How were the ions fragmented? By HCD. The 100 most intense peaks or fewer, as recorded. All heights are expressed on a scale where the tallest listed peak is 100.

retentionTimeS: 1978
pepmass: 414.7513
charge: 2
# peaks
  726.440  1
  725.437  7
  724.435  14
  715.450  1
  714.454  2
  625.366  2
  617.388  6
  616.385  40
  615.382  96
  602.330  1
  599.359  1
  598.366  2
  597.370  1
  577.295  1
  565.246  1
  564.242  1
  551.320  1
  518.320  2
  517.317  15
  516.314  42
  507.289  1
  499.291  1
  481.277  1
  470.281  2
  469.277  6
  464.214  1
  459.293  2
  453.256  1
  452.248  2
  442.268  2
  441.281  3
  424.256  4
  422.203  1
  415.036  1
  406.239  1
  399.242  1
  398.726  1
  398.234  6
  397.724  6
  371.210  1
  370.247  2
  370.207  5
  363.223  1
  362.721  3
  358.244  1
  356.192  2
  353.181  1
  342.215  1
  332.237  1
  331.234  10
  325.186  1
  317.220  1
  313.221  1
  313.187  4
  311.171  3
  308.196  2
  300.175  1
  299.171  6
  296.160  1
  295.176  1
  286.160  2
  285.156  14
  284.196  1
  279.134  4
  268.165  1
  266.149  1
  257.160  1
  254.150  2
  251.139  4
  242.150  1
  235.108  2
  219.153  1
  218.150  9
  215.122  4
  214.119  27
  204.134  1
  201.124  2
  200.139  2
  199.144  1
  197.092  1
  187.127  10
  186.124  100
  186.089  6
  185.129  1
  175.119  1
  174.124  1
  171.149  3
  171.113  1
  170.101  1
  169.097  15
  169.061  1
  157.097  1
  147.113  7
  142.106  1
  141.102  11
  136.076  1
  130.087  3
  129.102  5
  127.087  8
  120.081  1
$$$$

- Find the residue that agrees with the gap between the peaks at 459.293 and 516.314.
  With a residue mass of 57.021, glycine (G) matches the gap of 57.021.

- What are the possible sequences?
  NVVGQLAK, 99%

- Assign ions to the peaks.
  y1-H2O: 129.102
y1-NH3: 130.087
y1: 147.113
int. VG: 157.097
int. VV-CO: 171.149
int. LA: 185.129
int. GQ: 186.089
a2: 186.124
a2 M+1: 187.127
b2-NH3: 197.092
int. VV: 199.144
y2-H2O: 200.139
y2-NH3: 201.124
b2: 214.119
b2 M+1: 215.122
y2: 218.150
y2 M+1: 219.153
int. QL: 242.150
int. VGQ: 285.156
int. VGQ M+1: 286.160
b3-H2O: 295.176
b3-NH3: 296.160
int. GQL: 299.171
int. GQL M+1: 300.175
y6 2+: 308.196
b3: 313.187
y3-H2O: 313.221
y3: 331.234
y3 M+1: 332.237
a4: 342.215
b4-NH3: 353.181
b4: 370.207
b4 M+1: 371.210
parent-NH3 2+: 406.239
y4-H2O: 441.281
y4-NH3: 442.268
y4: 459.293
y5-NH3: 499.291
y5: 516.314
y5 M+1: 517.317
y5 M+2: 518.320
y6: 615.382
y6 M+1: 616.385
y6 M+2: 617.388
y7: 714.454

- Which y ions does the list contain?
  y1, y2, y3, y4, y5, y6 and y7.

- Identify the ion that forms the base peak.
  The signal at m/z 186.124 corresponds to a2, namely the first 2 residues (NV), charge 1+, minus CO.

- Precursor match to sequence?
  Theoretical m/z = 414.7505, thus error = +1.9 ppm.